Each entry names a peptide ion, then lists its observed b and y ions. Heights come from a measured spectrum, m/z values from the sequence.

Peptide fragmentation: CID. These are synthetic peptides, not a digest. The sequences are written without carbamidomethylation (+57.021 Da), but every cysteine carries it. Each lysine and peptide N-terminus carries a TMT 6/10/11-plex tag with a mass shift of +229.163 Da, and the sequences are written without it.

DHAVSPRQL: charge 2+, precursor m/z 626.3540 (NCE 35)
345.197:77% b1
416.262:3% y3
454.259:12% y8 2+
482.256:29% b2
496.777:58% b7 2+
513.314:20% y4
553.293:35% b3
560.807:20% b8 2+
600.346:32% y5
652.362:36% b4
699.415:26% y6
739.394:32% b5
770.452:28% y7
836.446:1% b6
907.511:100% y8

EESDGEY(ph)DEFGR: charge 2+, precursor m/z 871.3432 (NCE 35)
359.213:10% b1
379.209:12% y3
488.255:14% b2
508.251:30% y4
575.287:7% b3
584.203:1% y9 2+
623.278:2% y5
690.314:100% b4
692.240:6% y11 2+
747.336:4% b5
876.378:3% b6
995.351:1% y7
1052.372:80% y8
1119.408:4% b7
1167.399:4% y9
1234.435:23% b8
1254.431:7% y10
1363.478:8% b9
1383.474:2% y11
1510.546:4% b10
1567.568:4% b11

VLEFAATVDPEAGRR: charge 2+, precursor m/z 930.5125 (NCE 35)
329.239:2% b1
442.323:3% b2
450.238:2% y8 2+
459.279:5% y4
571.365:9% b3
685.374:90% y6
718.434:6% b4
789.471:9% b5
843.457:3% b14 2+
860.508:10% b6
961.556:7% b7
1060.624:3% b8
1175.651:100% b9
1289.660:2% y12
1401.746:3% b11
1685.906:6% b14

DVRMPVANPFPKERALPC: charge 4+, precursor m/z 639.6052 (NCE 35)
276.101:5% y2
300.687:3% b3 2+
345.197:17% b1
444.266:2% b2
464.268:1% b6 2+
499.786:3% b7 2+
556.808:16% b8 2+
576.654:1% y13 3+
600.367:9% b3
604.352:3% b12 3+
605.334:4% b9 2+
609.005:2% y14 3+
616.324:4% y5
647.366:3% b13 3+
673.876:2% y9 2+
678.868:4% b10 2+
699.399:3% b14 3+
722.403:14% y10 2+
723.079:5% b15 3+
731.407:1% b4
737.741:100% y17 3+
745.366:2% y6
760.773:8% b16 3+
779.424:4% y11 2+
814.943:8% y12 2+
864.477:2% y13 2+
913.003:9% y14 2+
978.523:4% y15 2+
998.565:2% b7
1199.677:3% y8

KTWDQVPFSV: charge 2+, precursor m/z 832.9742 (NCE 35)
449.239:28% y4
548.308:2% y5
559.324:43% b5 2+
587.428:5% b1
608.858:100% b6 2+
657.385:11% b7 2+
676.366:3% y6
688.476:2% b2
730.919:35% b8 2+
774.435:30% b9 2+
874.555:2% b3
989.582:25% b4
1117.641:12% b5
1216.709:79% b6